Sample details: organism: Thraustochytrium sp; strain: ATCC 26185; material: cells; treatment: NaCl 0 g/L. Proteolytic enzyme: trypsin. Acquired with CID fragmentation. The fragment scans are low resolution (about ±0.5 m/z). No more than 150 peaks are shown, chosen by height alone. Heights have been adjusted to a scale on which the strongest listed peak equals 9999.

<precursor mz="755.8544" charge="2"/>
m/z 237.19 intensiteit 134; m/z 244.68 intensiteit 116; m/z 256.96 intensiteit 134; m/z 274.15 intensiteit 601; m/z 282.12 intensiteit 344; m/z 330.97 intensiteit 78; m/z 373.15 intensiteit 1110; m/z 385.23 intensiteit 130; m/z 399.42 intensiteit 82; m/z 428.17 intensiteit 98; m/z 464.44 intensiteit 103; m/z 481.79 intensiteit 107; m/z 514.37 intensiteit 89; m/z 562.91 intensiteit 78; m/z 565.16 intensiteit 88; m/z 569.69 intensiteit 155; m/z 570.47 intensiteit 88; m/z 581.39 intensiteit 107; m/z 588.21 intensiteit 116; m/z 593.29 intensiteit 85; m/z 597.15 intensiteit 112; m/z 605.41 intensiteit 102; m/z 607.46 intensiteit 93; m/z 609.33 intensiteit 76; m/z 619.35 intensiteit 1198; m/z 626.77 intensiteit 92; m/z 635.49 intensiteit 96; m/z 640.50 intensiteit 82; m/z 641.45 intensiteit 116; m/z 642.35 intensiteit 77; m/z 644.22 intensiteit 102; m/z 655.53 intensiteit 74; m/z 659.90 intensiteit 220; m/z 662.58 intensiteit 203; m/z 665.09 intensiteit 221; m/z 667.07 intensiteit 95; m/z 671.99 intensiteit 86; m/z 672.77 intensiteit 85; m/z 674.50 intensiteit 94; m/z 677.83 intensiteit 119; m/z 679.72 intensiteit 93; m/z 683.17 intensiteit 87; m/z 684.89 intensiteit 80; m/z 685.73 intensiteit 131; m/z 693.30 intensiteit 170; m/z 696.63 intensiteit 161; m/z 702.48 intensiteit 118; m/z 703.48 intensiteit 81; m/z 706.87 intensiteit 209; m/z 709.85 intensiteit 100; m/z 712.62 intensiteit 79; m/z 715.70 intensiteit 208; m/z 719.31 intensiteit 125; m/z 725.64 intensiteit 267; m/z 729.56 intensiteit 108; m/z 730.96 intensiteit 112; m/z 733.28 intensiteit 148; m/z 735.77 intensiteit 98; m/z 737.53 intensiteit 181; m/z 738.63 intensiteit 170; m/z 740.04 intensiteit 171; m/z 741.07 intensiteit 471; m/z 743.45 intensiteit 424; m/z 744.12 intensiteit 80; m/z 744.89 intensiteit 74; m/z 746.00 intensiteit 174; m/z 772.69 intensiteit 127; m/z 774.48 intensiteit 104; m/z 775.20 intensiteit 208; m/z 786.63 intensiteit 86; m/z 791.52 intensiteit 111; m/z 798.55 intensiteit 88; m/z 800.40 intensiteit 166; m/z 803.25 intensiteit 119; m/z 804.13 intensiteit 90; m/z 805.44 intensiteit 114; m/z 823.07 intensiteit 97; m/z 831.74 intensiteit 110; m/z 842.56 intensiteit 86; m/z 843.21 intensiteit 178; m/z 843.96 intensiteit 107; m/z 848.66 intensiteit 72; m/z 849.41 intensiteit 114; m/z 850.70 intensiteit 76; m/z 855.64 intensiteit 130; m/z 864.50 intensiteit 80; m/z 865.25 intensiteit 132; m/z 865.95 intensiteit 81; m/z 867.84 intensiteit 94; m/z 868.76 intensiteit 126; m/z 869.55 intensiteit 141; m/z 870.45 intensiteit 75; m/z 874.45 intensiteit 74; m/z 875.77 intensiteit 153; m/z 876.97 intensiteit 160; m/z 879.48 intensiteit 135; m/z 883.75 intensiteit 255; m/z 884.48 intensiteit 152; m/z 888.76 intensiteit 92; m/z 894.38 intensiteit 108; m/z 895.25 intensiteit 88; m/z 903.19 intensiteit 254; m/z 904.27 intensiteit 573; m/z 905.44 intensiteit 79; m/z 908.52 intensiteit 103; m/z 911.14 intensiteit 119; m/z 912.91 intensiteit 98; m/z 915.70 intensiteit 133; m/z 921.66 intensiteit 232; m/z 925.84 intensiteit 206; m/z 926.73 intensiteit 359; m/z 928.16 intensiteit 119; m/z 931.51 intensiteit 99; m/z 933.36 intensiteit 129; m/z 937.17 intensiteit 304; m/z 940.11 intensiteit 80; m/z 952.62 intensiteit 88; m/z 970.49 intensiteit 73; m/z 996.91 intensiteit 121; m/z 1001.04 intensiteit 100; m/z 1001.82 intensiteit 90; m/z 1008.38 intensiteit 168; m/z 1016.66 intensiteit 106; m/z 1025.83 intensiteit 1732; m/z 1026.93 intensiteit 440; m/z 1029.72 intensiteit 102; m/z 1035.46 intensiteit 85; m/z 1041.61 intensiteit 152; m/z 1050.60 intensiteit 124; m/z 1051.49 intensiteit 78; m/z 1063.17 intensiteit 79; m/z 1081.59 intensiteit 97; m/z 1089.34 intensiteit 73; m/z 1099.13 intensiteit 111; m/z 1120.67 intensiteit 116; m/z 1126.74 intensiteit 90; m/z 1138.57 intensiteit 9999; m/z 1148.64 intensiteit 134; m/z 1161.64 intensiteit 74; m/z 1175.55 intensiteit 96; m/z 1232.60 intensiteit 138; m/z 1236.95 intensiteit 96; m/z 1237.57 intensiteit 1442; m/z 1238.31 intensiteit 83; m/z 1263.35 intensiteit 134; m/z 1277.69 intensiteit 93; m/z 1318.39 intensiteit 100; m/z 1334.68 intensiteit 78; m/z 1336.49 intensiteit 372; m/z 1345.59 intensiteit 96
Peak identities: 373.15 b3, 619.35 y11++, 904.27 b8, 905.44 b8 M+1, 1138.57 y10, 1237.57 y11 or b11, 1336.49 b12
Sequence: IC(+57.02)VPDGDFFEGVR (99%)
PTMs: carbamidomethylation on C2; Theoretical neutral mass: 1509.6922 Da; Measured neutral mass: 1509.694 Da; Stretches of unproven order: I1-C2, P4-F8, F9-V12